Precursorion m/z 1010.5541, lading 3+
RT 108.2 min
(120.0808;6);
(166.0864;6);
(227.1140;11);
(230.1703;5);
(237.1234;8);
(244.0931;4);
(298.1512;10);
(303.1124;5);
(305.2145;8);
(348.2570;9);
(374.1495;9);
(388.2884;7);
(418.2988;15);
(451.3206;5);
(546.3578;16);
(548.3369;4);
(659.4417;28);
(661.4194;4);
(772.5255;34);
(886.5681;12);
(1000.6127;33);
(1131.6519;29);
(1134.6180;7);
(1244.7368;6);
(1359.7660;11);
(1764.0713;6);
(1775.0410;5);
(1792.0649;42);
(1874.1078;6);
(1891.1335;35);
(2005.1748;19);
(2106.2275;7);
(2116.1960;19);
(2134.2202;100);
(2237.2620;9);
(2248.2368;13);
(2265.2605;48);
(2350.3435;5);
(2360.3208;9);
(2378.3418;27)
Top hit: [TMTpro]-IQLINNMLDK[TMTpro]VNEMIIGGGMAF - confident, 99%
Modified residues: a TMTpro tag on the N-terminus and a TMTpro tag on K10; Molecular formula: C122[13C]14H227N29[15N]4O37S3; Calculated monoisotopic mass: 3028.6409 Da; Intensity explained: 90%; Backbone bonds with an ion: 17 of 21; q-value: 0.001; Protein match: Phosphoglycerate kinase 1 (Pgk1, P16617); Residues: 221-242; Protein's organism: Rattus norvegicus; Measured neutral mass: 3028.640 Da; Peptide ends: one end was not made by the enzyme
Peaks accounted for:
2134.2202 → b13
2265.2605 → b14
1792.0649 → b10
1891.1335 → b11
772.5255 → b4
1000.6127 → b6
1131.6519 → b7
659.4417 → b3
2378.3418 → b15
2116.1960 → b13-H2O
2005.1748 → b12
546.3578 → b2
418.2988 → b1
2248.2368 → b14-NH3
886.5681 → b5
1359.7660 → b9
2237.2620 → a14
2360.3208 → b15-H2O
305.2145 → tag ion
237.1234 → y2
2106.2275 → a13
1244.7368 → b8
166.0864 → y1
120.0808 → imm. F
1874.1078 → b11-NH3
1764.0713 → a10
1775.0410 → b10-NH3
303.1124 → internal GGGM
2350.3435 → a15
548.3369 → internal DK[TMTpro]
661.4194 → internal LDK[TMTpro]
244.0931 → internal NE

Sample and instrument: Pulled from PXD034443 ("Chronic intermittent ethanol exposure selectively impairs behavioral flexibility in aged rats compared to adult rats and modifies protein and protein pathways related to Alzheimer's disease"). Sample: Rattus norvegicus. Digestion protease: trypsin. Data acquired on Q Exactive HF.